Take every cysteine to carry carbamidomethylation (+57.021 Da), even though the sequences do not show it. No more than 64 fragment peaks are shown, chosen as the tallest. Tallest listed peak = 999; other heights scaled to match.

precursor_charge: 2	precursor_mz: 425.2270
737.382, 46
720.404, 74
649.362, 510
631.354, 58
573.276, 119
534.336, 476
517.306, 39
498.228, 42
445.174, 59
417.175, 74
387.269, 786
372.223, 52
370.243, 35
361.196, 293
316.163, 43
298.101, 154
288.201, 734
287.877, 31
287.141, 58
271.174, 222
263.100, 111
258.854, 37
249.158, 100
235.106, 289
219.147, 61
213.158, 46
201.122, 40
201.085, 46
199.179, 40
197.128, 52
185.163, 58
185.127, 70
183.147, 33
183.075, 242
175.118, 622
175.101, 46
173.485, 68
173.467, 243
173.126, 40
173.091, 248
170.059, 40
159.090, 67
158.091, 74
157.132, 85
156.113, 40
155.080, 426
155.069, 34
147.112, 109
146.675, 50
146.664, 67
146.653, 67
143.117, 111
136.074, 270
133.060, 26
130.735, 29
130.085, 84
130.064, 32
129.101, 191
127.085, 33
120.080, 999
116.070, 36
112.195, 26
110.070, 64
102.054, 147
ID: EADFVLR, 99%
Mods: none; Chemical formula: C38H60N10O12; Theoretical neutral mass: 848.4392 Da; Bond coverage: 6 of 6; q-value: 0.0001
Ion assignments:
120.08: Imm-F
387.27: y3
288.20: y2
175.12: y1
649.36: y5
534.34: y4
235.11: internal-DF-CO
173.09: a2
183.08: b2-H2O
271.17: y2-NH3
298.10: b3-H2O
102.05: a1
263.10: internal-DF
158.09: y1-NH3
720.40: y6
445.17: b4-H2O
185.16: internal-VL-CO
631.35: y5-H2O
201.09: b2
213.16: internal-VL
517.31: y4-NH3
370.24: y3-NH3

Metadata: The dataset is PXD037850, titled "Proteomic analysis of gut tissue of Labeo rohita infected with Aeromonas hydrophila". Source organism: Labeo rohita. Sample details: material: intestine tissue; treatment: vehicle (PBS injection); time: 48 hours post infection. Digest: trypsin. The fragmentation method was HCD, and the measurements were made on Orbitrap Fusion.